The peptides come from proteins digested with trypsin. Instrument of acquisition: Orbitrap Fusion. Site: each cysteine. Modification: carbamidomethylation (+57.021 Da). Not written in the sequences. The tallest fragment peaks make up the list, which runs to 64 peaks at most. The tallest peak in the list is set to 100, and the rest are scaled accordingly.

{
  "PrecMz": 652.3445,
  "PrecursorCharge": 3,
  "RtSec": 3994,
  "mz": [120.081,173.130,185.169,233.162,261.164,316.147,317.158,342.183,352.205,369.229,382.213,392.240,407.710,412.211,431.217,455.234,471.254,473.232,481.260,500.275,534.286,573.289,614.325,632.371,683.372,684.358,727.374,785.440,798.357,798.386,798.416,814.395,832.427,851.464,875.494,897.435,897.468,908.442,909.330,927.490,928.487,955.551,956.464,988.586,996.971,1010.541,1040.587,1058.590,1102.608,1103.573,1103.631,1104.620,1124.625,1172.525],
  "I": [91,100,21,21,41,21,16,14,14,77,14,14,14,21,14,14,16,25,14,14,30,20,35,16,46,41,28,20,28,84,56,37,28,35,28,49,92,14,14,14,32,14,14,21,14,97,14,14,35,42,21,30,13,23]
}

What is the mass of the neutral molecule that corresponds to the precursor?
(m/z − 1.00728) × 3 = 1954.012 Da.

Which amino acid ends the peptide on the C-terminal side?
Arginine (R).

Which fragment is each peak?
120.081: immonium F, 233.162: a2, 261.164: b2, 342.183: y5 2+, 352.205: y3-NH3, 369.229: y3, 534.286: b5, 683.372: y5, 727.374: b7-H2O, 798.386: y6, 814.395: b8-H2O, 832.427: b8, 897.468: y7, 927.490: b9-H2O, 928.487: b9-NH3, 1010.541: y8, 1040.587: b10-H2O, 1058.590: b10

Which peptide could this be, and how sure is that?
* FLATTPNSLLVS[Formyl]WQPPR (fairly high)

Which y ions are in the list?
y3, y5, y6, y7 and y8.